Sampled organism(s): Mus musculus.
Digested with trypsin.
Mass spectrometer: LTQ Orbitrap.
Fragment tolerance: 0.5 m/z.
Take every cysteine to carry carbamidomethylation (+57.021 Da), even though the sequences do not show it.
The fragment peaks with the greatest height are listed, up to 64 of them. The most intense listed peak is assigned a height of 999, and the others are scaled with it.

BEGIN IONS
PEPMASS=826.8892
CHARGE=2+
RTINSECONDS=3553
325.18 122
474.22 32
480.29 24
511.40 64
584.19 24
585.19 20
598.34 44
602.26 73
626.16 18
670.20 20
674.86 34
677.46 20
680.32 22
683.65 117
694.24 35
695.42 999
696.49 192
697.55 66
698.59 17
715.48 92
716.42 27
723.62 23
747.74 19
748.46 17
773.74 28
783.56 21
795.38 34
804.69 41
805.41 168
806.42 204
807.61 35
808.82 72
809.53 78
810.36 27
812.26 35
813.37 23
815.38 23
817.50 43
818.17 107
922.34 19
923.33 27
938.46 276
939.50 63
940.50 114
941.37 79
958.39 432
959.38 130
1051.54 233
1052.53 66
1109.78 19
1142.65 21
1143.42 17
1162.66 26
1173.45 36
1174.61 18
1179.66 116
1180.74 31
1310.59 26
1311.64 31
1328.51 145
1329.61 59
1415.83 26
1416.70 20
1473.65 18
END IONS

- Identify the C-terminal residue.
  R, that is, arginine.

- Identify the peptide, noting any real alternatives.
  ASEWQLDQPSWSGR[Label:13C(6)]
How sure: almost certain, 99%

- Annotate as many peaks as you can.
  325.18 y3 | 511.40 y4 | 598.34 y5 | 695.42 y6 | 938.46 y8 | 1051.54 y9 | 1179.66 y10 | 683.65 y11(2+) | 474.22 b4 | 602.26 b5 | 715.48 b6 | 958.39 b8 | 1142.65 b10 | 1328.51 b11 | 677.46 y6-18 | 805.41 y7-18 | 806.42 y7-17 | 1162.66 y10-17 | 584.19 b5-18 | 940.50 b8-18 | 1310.59 b11-18 | 1311.64 b11-17 | 818.17 precursor-18(2+) | 696.49 y6 iso1 | 716.42 b6 iso1 | 807.61 y7-17 iso1 | 939.50 y8 iso1 | 959.38 b8 iso1 | 1052.53 y9 iso1 | 1180.74 y10 iso1 | 1329.61 b11 iso1